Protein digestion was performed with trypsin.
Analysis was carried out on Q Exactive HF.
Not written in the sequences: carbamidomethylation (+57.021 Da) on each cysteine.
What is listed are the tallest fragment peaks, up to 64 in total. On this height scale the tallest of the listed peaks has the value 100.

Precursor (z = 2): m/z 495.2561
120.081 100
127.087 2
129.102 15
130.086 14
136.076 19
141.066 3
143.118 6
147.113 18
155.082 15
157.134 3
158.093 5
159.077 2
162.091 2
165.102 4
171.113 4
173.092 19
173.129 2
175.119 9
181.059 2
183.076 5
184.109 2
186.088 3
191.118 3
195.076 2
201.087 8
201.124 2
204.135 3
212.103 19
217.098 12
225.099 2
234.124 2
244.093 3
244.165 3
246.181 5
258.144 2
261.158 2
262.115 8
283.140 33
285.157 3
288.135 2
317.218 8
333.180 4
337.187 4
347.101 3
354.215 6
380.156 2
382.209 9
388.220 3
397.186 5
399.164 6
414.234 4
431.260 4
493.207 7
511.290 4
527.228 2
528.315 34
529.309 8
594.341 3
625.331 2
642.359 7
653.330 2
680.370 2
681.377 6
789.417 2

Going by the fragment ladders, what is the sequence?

Precursor m/z = 495.2561, charge = 2+, neutral mass = 988.498 Da.

y ladder as read from the C-terminus, with water plus a proton (19.018) as the base:
y1 147.113: +128.095 = K
y2 246.181: +99.068 = V
y3 317.218: +71.037 = A
y4 431.260: +114.042 = N
y5 528.315: +97.055 = P
y6 642.359: +114.044 = N
y7 789.417: +147.058 = F
Last y ion to whole peptide (MH+): 200.09 = maybe A + E; order not shown

These singly charged ions give only part of the sequence: {200.09}FNPNAVK.

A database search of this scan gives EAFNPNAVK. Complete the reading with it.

- EA: calculated 200.080, observed 200.09
The peptide's calculated mass is 988.498 Da.

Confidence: confident
Labelled peaks: 120.081 imm F | 129.102 y1-H2O | 130.086 y1-NH3 | 143.118 AV-CO internal | 147.113 y1 | 158.093 NA-CO internal | 171.113 AV internal | 173.092 a2 | 183.076 b2-H2O | 184.109 NP-CO internal | 186.088 NA internal | 201.087 b2 | 212.103 NP internal | 246.181 y2 | 283.140 PNA internal | 285.157 NAV internal | 317.218 y3 | 382.209 PNAV internal | 414.234 y4-NH3 | 431.260 y4 | 511.290 y5-NH3 | 528.315 y5 | 625.331 y6-NH3 | 642.359 y6 | 789.417 y7